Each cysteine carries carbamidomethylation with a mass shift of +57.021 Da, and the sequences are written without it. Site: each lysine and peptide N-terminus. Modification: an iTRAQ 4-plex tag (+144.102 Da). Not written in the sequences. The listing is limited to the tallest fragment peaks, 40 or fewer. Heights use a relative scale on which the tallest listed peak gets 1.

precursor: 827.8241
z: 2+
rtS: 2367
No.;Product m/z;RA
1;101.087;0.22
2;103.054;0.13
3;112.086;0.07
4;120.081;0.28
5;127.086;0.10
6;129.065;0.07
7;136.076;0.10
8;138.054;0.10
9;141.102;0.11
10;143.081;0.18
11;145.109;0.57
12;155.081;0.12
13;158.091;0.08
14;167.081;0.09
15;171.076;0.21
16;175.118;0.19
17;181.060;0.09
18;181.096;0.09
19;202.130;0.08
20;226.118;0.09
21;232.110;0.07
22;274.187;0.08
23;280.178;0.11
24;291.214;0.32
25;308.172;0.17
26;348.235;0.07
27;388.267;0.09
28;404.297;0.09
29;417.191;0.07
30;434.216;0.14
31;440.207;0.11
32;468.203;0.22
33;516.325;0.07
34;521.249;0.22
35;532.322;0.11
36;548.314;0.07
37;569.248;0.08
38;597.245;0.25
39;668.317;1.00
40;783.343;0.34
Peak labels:
112.086 → R-NH3 immonium
120.081 → F immonium
136.076 → Y immonium
145.109 → tag ion
158.091 → y1-NH3
175.118 → y1
274.187 → y2
280.178 → a1
308.172 → b1
417.191 → y3-NH3
434.216 → y3
440.207 → a2
468.203 → b2
521.249 → y4
569.248 → a3
597.245 → b3
668.317 → y5
783.343 → y6
What it could be: {"YCECDDFSCVR": 0.99}
Elemental formula: C64[13C]3H99N18[15N]O24S3
Theoretical neutral mass: 1653.6343 Da
Matched intensity: 62%
Cleavages seen: 9 of 10
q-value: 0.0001
Species: Homo sapiens
Order taken from the database: C4-D5

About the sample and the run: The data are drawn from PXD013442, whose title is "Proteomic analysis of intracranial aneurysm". This one is from Homo sapiens. Pooled tissue disrupted in liquid nitrogen, lysed in 0.5% SDS/100 mM TEAB, BCA assay; serum pooled and depleted with MARS-14 column; iTRAQ labelling; LC-MS/MS on LTQ Orbitrap. Sample conditions: material: brain vessel tissue; groups in itraq mix: control and three intracranial aneurysm subgroups (pooled). Digest: trypsin. The fragmentation method was HCD, and the measurements were made on LTQ Orbitrap.